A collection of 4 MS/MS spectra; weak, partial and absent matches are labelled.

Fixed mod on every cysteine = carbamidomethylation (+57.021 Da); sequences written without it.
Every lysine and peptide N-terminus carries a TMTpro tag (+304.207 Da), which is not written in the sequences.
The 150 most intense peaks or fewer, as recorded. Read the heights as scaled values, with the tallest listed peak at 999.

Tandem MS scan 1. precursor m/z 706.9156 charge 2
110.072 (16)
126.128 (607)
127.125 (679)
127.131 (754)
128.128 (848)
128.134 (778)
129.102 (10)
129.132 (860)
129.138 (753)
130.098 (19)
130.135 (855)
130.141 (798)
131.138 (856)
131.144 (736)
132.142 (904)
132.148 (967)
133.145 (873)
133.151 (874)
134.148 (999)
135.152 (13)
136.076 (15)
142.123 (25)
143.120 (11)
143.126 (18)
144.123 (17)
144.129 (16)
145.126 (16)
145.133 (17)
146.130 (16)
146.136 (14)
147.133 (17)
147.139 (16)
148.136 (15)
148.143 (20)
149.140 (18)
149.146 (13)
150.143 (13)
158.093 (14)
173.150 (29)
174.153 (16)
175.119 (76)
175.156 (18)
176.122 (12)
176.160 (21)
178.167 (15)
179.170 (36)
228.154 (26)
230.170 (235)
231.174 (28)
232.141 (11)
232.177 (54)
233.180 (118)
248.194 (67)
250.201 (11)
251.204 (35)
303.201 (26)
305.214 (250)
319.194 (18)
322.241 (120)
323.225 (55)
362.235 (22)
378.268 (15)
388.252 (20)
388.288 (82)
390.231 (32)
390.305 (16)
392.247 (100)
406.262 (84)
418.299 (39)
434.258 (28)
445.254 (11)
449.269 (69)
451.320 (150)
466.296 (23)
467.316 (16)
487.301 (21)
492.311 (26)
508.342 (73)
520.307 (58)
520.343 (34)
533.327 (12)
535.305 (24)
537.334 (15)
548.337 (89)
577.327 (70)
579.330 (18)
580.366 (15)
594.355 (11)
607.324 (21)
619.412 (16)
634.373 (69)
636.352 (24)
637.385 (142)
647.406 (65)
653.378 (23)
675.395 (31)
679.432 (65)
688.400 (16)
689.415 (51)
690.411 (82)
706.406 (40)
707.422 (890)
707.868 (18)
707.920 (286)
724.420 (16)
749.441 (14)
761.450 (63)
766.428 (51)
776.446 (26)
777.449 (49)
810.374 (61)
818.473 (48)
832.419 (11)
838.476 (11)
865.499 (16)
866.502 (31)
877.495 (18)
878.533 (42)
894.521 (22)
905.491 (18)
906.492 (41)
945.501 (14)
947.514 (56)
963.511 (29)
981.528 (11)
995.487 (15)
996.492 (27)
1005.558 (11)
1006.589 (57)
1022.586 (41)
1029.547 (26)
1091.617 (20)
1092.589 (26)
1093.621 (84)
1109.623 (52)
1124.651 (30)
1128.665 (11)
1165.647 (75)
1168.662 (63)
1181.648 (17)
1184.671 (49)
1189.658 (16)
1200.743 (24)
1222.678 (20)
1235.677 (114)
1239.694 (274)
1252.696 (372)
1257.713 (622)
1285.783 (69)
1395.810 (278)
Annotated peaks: {"451.32": "y1 +K", "508.34": "y2 +G", "637.39": "y3 +E", "766.43": "y4 +E", "865.50": "y5 +V", "392.25": "b1 +S", "449.27": "b2 +G", "548.34": "b3 +V", "647.41": "b4 +V", "776.45": "b5 +E", "905.49": "b6 +E", "520.34": "a3", "619.41": "a4", "877.50": "a6", "305.21": "intact tag", "126.13": "tag reporter", "127.13": "tag reporter", "127.13": "tag reporter", "128.13": "tag reporter", "128.13": "tag reporter", "129.13": "tag reporter", "129.14": "tag reporter", "130.14": "tag reporter", "130.14": "tag reporter", "131.14": "tag reporter", "131.14": "tag reporter", "132.14": "tag reporter", "132.15": "tag reporter", "133.15": "tag reporter", "133.15": "tag reporter", "134.15": "tag reporter", "135.15": "tag reporter"}
Ranked matches:
1) SGVVEEGK (probable)
Formula: C49[13C]14H107N11[15N]4O20 | Protein match: Microtubule-associated protein 1A isoform X1 (MAP1A, A0A9F5N5P8) | Residues the ladder does not order: none

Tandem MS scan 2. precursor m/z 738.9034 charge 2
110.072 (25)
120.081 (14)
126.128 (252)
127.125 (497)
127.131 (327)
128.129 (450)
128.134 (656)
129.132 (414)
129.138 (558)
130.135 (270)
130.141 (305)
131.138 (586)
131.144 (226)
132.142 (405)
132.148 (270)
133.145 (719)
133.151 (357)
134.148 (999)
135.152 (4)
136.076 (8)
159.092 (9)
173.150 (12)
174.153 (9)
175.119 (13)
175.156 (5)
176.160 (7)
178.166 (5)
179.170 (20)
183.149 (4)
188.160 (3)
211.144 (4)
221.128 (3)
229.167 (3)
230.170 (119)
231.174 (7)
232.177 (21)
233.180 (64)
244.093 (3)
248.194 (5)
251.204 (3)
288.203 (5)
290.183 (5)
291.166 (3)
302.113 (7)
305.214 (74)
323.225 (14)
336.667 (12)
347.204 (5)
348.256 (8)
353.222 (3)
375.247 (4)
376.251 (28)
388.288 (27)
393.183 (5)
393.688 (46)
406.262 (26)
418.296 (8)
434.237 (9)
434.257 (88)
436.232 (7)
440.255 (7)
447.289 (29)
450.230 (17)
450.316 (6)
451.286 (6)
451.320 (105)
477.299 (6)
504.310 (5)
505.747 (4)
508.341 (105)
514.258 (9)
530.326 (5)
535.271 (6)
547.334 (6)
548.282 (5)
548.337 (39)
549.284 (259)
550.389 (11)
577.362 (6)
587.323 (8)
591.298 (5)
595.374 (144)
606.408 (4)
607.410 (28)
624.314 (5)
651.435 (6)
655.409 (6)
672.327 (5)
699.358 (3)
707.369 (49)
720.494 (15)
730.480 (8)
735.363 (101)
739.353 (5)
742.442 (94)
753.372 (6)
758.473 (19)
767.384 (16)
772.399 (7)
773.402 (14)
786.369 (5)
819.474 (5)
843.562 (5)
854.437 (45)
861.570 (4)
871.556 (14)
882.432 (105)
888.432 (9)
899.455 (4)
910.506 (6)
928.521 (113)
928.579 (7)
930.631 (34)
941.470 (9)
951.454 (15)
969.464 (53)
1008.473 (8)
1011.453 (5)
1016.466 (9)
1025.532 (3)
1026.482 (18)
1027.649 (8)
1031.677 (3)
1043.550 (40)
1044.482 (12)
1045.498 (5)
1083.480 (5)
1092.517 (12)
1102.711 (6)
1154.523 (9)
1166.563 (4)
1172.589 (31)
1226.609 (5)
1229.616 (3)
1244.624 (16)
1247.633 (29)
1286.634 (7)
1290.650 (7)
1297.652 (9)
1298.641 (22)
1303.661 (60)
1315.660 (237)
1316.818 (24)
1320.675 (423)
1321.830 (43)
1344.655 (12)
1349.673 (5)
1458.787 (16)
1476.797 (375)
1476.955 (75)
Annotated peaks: none
Ranked matches: unidentified

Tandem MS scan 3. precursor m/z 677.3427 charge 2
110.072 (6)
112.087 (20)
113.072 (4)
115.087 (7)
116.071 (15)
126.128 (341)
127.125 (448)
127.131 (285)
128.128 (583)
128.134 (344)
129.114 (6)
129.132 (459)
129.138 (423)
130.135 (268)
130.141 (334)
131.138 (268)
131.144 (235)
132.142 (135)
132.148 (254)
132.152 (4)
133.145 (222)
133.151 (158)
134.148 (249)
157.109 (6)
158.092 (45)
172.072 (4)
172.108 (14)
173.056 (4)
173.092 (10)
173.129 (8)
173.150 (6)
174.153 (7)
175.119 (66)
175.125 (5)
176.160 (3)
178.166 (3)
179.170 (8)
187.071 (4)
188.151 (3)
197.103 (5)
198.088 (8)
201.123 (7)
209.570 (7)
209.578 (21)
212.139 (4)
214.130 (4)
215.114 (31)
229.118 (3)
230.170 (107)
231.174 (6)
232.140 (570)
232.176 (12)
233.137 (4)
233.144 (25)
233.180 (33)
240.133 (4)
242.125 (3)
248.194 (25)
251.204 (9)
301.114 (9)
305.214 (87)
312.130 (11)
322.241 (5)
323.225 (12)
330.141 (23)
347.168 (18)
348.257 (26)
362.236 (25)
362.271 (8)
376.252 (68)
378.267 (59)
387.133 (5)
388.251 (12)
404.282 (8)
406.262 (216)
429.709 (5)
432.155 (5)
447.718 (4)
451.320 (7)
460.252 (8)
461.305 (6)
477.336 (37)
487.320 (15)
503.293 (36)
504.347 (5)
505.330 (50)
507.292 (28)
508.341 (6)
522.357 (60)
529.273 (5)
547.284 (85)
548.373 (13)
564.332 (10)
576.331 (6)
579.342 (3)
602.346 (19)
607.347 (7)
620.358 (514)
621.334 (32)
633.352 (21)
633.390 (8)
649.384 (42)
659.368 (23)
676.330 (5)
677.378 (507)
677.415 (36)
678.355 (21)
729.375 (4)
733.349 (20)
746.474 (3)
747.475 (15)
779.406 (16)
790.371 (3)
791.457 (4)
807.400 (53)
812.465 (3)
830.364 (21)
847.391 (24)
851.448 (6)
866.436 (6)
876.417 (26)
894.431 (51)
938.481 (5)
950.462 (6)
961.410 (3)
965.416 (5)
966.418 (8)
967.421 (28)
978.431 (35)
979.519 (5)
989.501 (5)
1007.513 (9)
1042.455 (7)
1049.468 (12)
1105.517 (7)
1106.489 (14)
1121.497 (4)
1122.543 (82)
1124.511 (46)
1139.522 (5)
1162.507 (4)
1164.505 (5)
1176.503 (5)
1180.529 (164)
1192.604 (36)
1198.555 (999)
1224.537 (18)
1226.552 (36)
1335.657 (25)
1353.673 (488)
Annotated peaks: {"175.12": "y1 +R", "232.14": "y2 +G", "347.17": "y3 +D", "460.25": "y4 +I", "547.28": "y5 +S", "733.35": "y7 +GE", "847.39": "y8 +N", "978.43": "y9 +M", "376.25": "b1 +A", "507.29": "b2 +M", "621.33": "b3 +N", "807.40": "b5 +GE", "894.43": "b6 +S", "1007.51": "b7 +I", "1122.54": "b8 +D", "157.11": "y1-18", "158.09": "y1-17", "214.13": "y2-18", "215.11": "y2-17", "330.14": "y3-17", "529.27": "y5-18", "830.36": "y8-17", "961.41": "y9-17", "790.37": "b5-17", "876.42": "b6-18", "989.50": "b7-18", "1105.52": "b8-17", "348.26": "a1", "779.41": "a5", "866.44": "a6", "979.52": "a7", "1353.67": "precursor", "301.11": "int(NGE)", "432.16": "int(MNGE)", "112.09": "immonium R-17", "129.11": "immonium R", "305.21": "intact tag", "126.13": "tag reporter", "127.13": "tag reporter", "127.13": "tag reporter", "128.13": "tag reporter", "128.13": "tag reporter", "129.13": "tag reporter", "129.14": "tag reporter", "130.14": "tag reporter", "130.14": "tag reporter", "131.14": "tag reporter", "131.14": "tag reporter", "132.14": "tag reporter", "132.15": "tag reporter", "132.15": "tag reporter", "133.15": "tag reporter", "133.15": "tag reporter", "134.15": "tag reporter", "233.14": "y2 isotope"}
Ranked matches:
1) AMNGESIDGR (secure)
Formula: C48[13C]7H93N15[15N]2O20S | Protein match: RNA-binding protein 3-like isoform X1 (LOC103051736, A0A9F5INW7) | Residues the ladder does not order: G4-E5

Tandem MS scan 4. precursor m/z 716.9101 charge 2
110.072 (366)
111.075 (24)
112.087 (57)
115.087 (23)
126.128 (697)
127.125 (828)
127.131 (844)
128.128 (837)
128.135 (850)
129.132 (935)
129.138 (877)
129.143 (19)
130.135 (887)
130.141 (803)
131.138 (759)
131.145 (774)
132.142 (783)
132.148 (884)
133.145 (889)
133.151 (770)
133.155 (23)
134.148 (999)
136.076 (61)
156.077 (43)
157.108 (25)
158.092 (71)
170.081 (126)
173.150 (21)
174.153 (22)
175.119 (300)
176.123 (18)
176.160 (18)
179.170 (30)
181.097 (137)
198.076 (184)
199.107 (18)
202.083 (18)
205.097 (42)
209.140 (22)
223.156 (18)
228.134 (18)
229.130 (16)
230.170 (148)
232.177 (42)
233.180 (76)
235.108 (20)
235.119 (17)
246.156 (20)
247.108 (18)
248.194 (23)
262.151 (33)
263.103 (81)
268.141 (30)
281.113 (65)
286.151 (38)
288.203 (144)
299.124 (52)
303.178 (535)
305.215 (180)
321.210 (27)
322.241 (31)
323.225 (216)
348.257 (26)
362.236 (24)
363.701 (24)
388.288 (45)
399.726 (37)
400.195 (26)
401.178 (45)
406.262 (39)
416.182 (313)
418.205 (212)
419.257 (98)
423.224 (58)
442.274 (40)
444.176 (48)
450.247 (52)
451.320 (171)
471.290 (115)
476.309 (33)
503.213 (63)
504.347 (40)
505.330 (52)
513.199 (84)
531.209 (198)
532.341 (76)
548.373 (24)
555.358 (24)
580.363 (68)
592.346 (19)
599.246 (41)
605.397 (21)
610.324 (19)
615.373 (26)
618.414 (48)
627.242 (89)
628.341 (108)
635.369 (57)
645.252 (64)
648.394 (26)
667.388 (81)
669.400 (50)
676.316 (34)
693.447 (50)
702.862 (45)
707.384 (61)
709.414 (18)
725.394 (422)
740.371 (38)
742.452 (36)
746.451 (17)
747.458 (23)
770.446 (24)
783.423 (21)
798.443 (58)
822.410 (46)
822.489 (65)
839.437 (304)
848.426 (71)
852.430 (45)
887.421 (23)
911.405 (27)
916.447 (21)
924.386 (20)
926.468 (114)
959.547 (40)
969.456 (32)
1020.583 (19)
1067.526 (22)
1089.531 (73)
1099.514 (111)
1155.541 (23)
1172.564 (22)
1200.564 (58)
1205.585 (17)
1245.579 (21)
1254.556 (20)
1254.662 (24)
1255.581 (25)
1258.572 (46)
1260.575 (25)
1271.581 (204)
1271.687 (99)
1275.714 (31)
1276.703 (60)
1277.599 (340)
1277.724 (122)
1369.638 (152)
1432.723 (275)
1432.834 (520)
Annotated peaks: none
Ranked matches: no peptide assigned

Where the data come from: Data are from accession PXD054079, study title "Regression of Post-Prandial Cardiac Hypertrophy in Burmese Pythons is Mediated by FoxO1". The analysed material came from Python bivittatus. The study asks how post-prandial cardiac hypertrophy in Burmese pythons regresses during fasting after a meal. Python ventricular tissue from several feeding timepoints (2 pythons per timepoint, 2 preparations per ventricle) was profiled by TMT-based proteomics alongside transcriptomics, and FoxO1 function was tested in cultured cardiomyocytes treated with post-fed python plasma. The enzyme used for digestion was trypsin. Spectra were acquired on Q Exactive HF-X. The peak lists were processed by MaxQuant, which moves fragments of known charge to their 1+ m/z.